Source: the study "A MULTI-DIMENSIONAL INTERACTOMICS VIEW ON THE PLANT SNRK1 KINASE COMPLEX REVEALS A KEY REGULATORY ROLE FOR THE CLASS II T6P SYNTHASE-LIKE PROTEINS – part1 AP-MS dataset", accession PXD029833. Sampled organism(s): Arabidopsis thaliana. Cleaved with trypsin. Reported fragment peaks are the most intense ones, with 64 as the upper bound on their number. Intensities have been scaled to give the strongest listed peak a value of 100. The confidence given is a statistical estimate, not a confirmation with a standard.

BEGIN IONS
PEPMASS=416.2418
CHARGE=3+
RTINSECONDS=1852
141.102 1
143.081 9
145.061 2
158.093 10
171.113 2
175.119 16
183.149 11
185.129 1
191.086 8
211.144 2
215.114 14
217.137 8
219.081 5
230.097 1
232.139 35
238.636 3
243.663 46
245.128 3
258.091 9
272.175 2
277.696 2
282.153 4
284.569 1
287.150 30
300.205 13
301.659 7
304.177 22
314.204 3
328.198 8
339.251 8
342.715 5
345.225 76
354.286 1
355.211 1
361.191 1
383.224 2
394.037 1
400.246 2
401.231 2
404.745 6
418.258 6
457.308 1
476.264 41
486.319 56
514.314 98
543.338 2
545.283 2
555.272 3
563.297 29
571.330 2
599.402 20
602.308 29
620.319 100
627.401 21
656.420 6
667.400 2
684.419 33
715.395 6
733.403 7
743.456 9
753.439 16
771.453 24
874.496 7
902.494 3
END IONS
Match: FRPILGSMLGR (0.99)
Molecular formula: C56H95N17O13S | Calculated mass: 1245.7016 Da | Backbone bonds with an ion: 9 of 10 | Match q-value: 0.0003 | Taxon: Arabidopsis thaliana | Observed mass: 1245.704 Da
Peak labels: 175.119 y1, 232.139 y2, 345.225 y3, 476.264 y4, 238.636 y4++, 563.297 y5, 282.153 y5++, 620.319 y6, 733.403 y7, 304.177 b2, 401.231 b3, 514.314 b4, 627.401 b5, 314.204 b5++, 684.419 b6, 342.715 b6++, 771.453 b7, 902.494 b8, 158.093 y1-NH3, 215.114 y2-NH3, 328.198 y3-NH3, 545.283 y5-H2O, 602.308 y6-H2O, 301.659 y6-H2O++, 715.395 y7-H2O, 287.150 b2-NH3, 383.224 b3-H2O, 667.400 b6-NH3, 753.439 b7-H2O, 486.319 a4, 599.402 a5, 743.456 a7, 874.496 a8, 145.061 int. GS, 171.113 int. LG, 183.149 int. PI-CO, 191.086 int. SM-CO, 211.144 int. PI, 219.081 int. SM